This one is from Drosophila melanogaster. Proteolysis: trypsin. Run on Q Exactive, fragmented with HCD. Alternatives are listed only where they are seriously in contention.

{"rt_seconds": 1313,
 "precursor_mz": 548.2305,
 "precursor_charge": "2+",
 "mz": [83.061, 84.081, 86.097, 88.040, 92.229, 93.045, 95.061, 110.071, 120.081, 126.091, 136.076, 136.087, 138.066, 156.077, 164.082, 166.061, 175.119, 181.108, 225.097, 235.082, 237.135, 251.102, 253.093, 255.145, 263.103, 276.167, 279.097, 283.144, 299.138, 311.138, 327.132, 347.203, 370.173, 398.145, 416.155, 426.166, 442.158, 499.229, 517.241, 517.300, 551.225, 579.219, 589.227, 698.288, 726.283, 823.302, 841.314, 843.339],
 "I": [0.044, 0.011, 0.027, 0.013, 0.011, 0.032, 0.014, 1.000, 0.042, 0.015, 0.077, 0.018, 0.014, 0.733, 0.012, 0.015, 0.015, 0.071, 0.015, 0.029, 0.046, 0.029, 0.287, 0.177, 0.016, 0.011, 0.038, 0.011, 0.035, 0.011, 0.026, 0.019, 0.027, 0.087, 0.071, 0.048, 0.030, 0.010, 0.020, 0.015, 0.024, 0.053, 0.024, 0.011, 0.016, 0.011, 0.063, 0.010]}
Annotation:
mz,ion
110.071,immonium H
156.077,y1
253.093,b2
255.145,y2
398.145,b3-H2O
136.076,immonium Y
416.155,b3
841.314,b6
579.219,b4
426.166,internal YFD
237.135,y2-H2O
120.081,immonium F
279.097,internal DY
299.138,internal YY-CO
442.158,internal DYY
251.102,internal DY-CO
235.082,b2-H2O
370.173,y3
327.132,internal YY
551.225,a4
589.227,internal DYYF
517.241,y4
263.103,internal FD
726.283,b5
225.097,a2
138.066,y1-H2O
88.040,immonium D
698.288,a5
823.302,b6-H2O
283.144,internal YF-CO
311.138,internal YF
499.229,y4-H2O
Putative peptide: HDYYFDVH
Probability: 0.99
Elemental formula: C52H62N12O15
Intensity explained: 90%
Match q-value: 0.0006
From protein: Larval serum protein 2 (Lsp2, Q24388)
Location: 675-682
Order taken from the database: H1-D2